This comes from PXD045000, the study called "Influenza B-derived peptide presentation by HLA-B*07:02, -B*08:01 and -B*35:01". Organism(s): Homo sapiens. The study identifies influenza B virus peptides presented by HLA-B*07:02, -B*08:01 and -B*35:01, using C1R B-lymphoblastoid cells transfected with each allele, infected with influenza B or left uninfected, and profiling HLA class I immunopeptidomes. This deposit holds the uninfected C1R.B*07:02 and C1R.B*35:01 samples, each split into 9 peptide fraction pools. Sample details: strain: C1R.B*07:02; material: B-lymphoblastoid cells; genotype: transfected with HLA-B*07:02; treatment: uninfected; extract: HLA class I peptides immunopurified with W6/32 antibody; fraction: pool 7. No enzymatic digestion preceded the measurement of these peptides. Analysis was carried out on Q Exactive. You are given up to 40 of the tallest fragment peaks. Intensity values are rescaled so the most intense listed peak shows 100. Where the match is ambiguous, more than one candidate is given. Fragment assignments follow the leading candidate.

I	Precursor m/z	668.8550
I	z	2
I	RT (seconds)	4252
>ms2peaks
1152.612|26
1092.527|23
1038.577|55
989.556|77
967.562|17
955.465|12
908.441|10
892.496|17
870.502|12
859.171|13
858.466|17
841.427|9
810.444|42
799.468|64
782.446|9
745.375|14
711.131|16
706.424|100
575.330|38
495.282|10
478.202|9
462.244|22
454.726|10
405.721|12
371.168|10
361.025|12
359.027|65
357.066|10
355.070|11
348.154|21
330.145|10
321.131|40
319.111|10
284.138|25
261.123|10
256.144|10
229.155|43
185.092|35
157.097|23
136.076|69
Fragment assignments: y(6) 706.424, y(7) 892.496, y(8) 989.556, y(8)++ 495.282, y(9) 1152.612, b(2) 185.092, b(3) 348.154, b(7) 841.427, b(8) 955.465, b(9) 1092.527, b(3)-H2O 330.145, a(2) 157.097, internal PW-CO 256.144, internal PY 261.123, internal PW 284.138, internal PLNH 462.244, internal PLNHI 575.330, internal PWPLNH 745.375, Y immonium 136.076
ID: SPYPWPLNHIL 99%
Modifications: none
Molecular formula: C66H93N15O15
Explained intensity: 53%
Backbone bonds with an ion: 7 of 10
From protein: Metaxin-2 (MTX2, O75431)
Residues: 147-157
Measured neutral mass: 1335.695 Da